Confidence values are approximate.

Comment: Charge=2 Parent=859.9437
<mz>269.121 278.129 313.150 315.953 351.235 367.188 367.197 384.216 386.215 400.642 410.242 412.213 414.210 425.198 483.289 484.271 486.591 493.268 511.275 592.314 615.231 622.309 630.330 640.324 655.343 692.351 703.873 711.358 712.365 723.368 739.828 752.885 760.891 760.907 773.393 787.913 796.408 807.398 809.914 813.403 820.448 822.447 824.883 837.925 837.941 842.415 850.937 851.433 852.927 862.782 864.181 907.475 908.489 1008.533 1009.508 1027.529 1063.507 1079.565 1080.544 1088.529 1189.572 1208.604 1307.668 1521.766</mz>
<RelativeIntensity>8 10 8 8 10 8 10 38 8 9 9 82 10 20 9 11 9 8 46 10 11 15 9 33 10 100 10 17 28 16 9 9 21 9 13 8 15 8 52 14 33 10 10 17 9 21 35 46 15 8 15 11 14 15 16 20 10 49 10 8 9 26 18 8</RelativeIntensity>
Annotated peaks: 425.198 (y3) | 692.351 (y6) | 820.448 (y7) | 907.475 (y8) | 1008.533 (y9) | 1079.565 (y10) | 1208.604 (y11) | 1307.668 (y12) | 703.873 (y13^2+) | 760.891 (y14^2+) | 313.150 (b3) | 412.213 (b4) | 511.275 (b5) | 640.324 (b6) | 711.358 (b7) | 1027.529 (b10) | 493.268 (b5-H2O) | 622.309 (b6-H2O) | 1009.508 (b10-H2O) | 483.289 (a5) | 850.937 (prec-H2O^2+) | 851.433 (prec-NH3^2+)
ID: TPNVVEATSKPGLYDK, probability 99%
Modified residues: none
Elemental formula: C76H123N19O26
Calculated monoisotopic mass: 1717.8887 Da
Intensity explained: 54%
Backbone bonds with an ion: 10 of 15
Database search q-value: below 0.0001
Order not shown by the fragments: T1-P2, P11-L13, Y14-K16

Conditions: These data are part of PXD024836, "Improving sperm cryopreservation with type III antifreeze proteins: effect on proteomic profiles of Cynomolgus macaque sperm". Experimental condition: organism: Macaca fascicularis; material: sperm. Protein digestion was performed with trypsin. These spectra were measured on timsTOF Pro.